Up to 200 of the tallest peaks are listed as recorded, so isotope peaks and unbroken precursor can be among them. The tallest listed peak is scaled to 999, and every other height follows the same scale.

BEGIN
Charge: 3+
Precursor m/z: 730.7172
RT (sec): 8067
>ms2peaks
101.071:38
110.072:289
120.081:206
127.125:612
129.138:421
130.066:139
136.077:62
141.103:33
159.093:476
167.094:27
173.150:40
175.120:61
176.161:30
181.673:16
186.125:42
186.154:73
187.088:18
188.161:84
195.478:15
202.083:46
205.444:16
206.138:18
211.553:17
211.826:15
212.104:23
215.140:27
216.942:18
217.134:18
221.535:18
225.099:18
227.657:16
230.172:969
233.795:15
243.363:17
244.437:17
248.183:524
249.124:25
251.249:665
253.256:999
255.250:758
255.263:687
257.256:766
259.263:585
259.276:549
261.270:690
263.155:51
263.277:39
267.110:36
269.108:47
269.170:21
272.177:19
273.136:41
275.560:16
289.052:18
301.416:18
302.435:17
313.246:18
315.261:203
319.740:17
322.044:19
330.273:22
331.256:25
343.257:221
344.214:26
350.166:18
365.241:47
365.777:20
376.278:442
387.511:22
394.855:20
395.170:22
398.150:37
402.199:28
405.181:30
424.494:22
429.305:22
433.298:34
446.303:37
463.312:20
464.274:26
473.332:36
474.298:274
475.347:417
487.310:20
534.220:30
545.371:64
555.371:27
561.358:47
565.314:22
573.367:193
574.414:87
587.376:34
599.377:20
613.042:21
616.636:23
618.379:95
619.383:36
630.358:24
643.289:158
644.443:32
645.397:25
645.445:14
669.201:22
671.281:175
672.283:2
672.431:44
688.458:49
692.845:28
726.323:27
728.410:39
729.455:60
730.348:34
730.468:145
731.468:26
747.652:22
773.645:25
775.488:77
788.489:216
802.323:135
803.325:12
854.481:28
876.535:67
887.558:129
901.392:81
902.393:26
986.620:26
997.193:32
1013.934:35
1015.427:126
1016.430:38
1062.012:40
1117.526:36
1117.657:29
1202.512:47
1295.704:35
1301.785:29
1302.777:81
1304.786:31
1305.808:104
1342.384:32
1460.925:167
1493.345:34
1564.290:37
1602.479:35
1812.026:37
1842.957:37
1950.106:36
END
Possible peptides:
1. FEQEHMVNWITSNVVK(tmt) 99%
Mods: a TMT 6/10/11-plex tag on K16 | Monoisotopic mass: 2189.1142 Da | Backbone bonds with an ion: 12 of 15 | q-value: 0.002 | Observed mass: 2189.130 Da | Order taken from the database: F1-Q3, W9-I10
Explained peaks: 376.278 y(1), 475.347 y(2), 574.414 y(3), 688.458 y(4), 775.488 y(5), 876.535 y(6), 405.181 b(3), 534.220 b(4), 671.281 b(5), 802.323 b(6), 901.392 b(7), 1015.427 b(8), 249.124 a(2), 643.289 a(5), 101.071 imm(Q), 110.072 imm(H), 120.081 imm(F), 159.093 imm(W), 230.172 cleaved tag, 127.125 tag reporter, 129.138 tag reporter, 672.283 b(5) isotope, 803.325 b(6) isotope, 902.393 b(7) isotope, 1016.430 b(8) isotope

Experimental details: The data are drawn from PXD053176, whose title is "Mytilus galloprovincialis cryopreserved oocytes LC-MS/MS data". The sample analysed here came from Mytilus galloprovincialis. The sample: material: oocytes; multiplexed conditions: seawater control, DMSO 1.5 M, ethylene glycol 1.5 M, each cryoprotectant with flash freezing or monitored slow freezing; fraction: 8. Protein cleavage by trypsin. For these measurements the instrument was LTQ Orbitrap Elite.